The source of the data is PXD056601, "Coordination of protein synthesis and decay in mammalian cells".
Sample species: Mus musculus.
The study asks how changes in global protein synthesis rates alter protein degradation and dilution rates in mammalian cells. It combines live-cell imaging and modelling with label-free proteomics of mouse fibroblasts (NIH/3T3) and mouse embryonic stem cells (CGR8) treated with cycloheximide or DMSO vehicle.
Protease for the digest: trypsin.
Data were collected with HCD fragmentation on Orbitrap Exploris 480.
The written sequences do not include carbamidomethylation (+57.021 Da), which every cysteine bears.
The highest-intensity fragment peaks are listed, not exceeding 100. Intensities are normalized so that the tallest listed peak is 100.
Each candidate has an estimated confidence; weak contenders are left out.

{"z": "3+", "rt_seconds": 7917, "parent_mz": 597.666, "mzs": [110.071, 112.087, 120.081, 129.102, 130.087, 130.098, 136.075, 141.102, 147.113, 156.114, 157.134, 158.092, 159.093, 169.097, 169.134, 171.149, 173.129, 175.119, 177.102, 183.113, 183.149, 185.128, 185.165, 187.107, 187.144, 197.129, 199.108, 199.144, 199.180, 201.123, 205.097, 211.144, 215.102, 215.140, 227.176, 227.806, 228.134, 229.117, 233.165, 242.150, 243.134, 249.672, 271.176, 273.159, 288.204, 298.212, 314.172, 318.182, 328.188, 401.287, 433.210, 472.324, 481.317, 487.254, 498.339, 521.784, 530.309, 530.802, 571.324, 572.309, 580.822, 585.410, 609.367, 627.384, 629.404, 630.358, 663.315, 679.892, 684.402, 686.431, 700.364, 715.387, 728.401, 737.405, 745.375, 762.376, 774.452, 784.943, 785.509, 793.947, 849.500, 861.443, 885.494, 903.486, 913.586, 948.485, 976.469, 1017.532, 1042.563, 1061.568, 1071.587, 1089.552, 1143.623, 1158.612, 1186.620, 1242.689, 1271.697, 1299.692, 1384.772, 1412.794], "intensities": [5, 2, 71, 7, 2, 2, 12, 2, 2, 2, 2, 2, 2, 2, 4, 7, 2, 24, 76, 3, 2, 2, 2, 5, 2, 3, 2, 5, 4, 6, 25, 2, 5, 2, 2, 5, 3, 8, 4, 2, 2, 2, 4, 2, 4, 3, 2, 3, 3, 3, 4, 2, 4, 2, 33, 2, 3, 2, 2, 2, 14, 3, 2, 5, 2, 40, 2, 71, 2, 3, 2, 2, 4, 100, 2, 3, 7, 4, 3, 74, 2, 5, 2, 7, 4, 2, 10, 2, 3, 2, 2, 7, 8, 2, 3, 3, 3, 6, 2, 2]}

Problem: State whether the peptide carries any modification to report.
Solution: No, none to report.

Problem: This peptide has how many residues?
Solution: 15 residues long.

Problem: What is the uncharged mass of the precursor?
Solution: 1789.976 Da, obtained as 3 × (m/z − 1.00728).

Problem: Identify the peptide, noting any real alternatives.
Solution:
  GFLDVVTREFEPLLR, 99%

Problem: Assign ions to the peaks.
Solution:
* 112.09 = imm. R-NH3
* 120.08 = imm. F
* 158.09 = y(1)-NH3+
* 171.15 = internal VV-CO
* 173.13 = internal VT-CO
* 175.12 = y(1)+
* 177.10 = a(2)+
* 183.11 = internal VT-H2O
* 183.15 = internal PL-CO
* 187.11 = internal DV-CO
* 199.14 = internal VV
* 199.18 = internal LL-CO
* 201.12 = internal VT
* 205.10 = b(2)+
* 211.14 = internal PL
* 215.10 = internal DV
* 227.18 = internal LL
* 229.12 = internal LD
* 249.67 = y(4)++
* 271.18 = y(2)-NH3+
* 288.20 = y(2)+
* 314.17 = internal DVV
* 318.18 = b(3)+
* 328.19 = internal LDV
* 401.29 = y(3)+
* 433.21 = b(4)+
* 481.32 = y(4)-NH3+
* 487.25 = internal FEPL
* 498.34 = y(4)+
* 521.78 = y(8)-NH3++
* 530.31 = y(8)++
* 572.31 = y(9)-NH3++
* 580.82 = y(9)++
* 609.37 = y(5)-H2O+
* 627.38 = y(5)+
* 630.36 = y(10)++
* 679.89 = y(11)++
* 728.40 = y(12)-H2O++
* 737.41 = y(12)++
* 774.45 = y(6)+
* 784.94 = y(13)-H2O++
* 793.95 = y(13)++
* 885.49 = y(7)-H2O+
* 903.49 = y(7)+
* 1017.53 = b(9)+
* 1042.56 = y(8)-NH3+
* 1143.62 = y(9)-NH3+
* 1242.69 = y(10)-NH3+

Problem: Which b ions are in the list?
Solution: b2, b3, b4 and b9.

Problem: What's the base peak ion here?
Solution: For m/z 737.405, the assignment is y(12)++: the last 12 residues (DVVTREFEPLLR), charge 2+.

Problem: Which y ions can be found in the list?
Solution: y1, y2, y3, y4, y5, y6, y7, y8, y9, y10, y11, y12 and y13.

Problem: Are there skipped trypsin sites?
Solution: 1 missed: after R8.